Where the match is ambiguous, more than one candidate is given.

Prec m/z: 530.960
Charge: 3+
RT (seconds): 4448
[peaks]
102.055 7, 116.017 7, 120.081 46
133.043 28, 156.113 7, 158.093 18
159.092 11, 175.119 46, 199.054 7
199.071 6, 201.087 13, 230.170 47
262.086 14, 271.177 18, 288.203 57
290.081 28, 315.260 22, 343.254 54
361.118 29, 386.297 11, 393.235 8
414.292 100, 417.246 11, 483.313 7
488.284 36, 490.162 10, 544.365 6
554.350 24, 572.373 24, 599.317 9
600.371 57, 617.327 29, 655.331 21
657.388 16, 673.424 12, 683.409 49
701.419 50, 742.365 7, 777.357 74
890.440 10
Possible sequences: {"(tmt)-LAWTIC(cam)EAELR": 0.90}
Mods: a TMT 6/10/11-plex tag on the N-terminus and carbamidomethylation on C6
Elemental formula: C68[13C]4H116N17[15N]O20S
Calculated mass: 1589.8439 Da
Matched intensity: 84%
Backbone bonds with an ion: 10 of 10
Protein match: Titin (Ttn, A2ASS6)
Protein positions: 27717-27727
Species: Mus musculus
Precursor neutral mass: 1589.858 Da
Stretches of unproven order: none
Fragment matches:
102.06  Imm-E
133.04  Imm-C(cam)
158.09  y1-NH3
159.09  Imm-W
175.12  y1
201.09  int EA
230.17  cleaved tag
262.09  int C(cam)E-CO
271.18  y2-NH3
288.20  y2
290.08  int C(cam)E
315.26  a1
343.25  b1
361.12  int C(cam)EA
386.30  a2
414.29  b2
417.25  y3
488.28  y4
490.16  int C(cam)EAE
572.37  a3
599.32  y5-H2O
600.37  b3
617.33  y5
673.42  a4
683.41  b4-H2O
701.42  b4
777.36  y6
890.44  y7

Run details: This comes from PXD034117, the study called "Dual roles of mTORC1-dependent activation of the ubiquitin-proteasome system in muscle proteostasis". Species of origin: Mus musculus. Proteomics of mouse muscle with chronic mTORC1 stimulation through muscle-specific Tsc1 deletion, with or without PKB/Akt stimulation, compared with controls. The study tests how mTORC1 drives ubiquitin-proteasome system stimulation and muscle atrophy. Sample conditions: material: skeletal muscle. Digestion enzyme: trypsin. For these measurements the instrument was Q Exactive HF.